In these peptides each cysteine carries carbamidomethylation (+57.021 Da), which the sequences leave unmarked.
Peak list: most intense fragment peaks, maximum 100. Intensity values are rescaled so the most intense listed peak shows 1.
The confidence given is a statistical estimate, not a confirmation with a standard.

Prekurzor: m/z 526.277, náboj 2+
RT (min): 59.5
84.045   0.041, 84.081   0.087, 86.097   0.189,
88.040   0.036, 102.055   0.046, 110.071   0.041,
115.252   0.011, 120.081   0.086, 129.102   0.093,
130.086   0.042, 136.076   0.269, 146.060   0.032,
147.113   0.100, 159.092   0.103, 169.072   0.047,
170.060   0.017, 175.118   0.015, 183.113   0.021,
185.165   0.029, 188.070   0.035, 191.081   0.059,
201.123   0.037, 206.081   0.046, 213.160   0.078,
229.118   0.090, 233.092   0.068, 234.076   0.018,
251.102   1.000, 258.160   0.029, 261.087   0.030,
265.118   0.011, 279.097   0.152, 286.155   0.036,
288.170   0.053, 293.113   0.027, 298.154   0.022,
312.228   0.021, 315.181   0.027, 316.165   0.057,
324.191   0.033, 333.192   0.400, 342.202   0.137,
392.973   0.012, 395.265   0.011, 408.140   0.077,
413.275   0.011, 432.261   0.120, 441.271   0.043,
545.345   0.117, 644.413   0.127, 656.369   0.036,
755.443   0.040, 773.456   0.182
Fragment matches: 147.113 [y1], 333.192 [y2], 432.261 [y3], 545.345 [y4], 644.413 [y5], 773.456 [y6], 279.097 [b2], 408.140 [b3], 129.102 [y1-H2O], 130.086 [y1-NH3], 315.181 [y2-H2O], 316.165 [y2-NH3], 755.443 [y6-H2O], 261.087 [b2-H2O], 88.040 [a1], 251.102 [a2], 185.165 [int(VL-CO)], 201.123 [int(EV-CO)], 213.160 [int(VL)], 229.118 [int(EV)], 258.160 [int(VW-CO)], 265.118 [int(YE-CO)], 286.155 [int(VW)], 293.113 [int(YE)], 312.228 [int(VLV)], 324.191 [int(EVL-H2O)], 342.202 [int(EVL)], 441.271 [int(EVLV)], 84.045 [immonium E-H2O], 84.081 [immonium K-NH3], 86.097 [immonium L/I], 102.055 [immonium E], 136.076 [immonium Y], 159.092 [immonium W]
Candidates:
#1 DYEVLVWK - 0.99
Formula: C51H74N10O14
Calculated monoisotopic mass: 1050.5386 Da
Share of listed intensity explained: 86%
Backbone bonds with an ion: 6 of 7
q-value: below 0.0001
Protein's organism: Schistosoma mansoni

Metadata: The analysed material came from Schistosoma mansoni. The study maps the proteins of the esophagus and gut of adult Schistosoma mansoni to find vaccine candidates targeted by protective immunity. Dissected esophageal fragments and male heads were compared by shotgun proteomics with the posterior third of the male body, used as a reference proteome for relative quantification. Conditions of this sample: material: esophageal fragment; time: adult, 45 days after mouse infection. Enzyme: trypsin.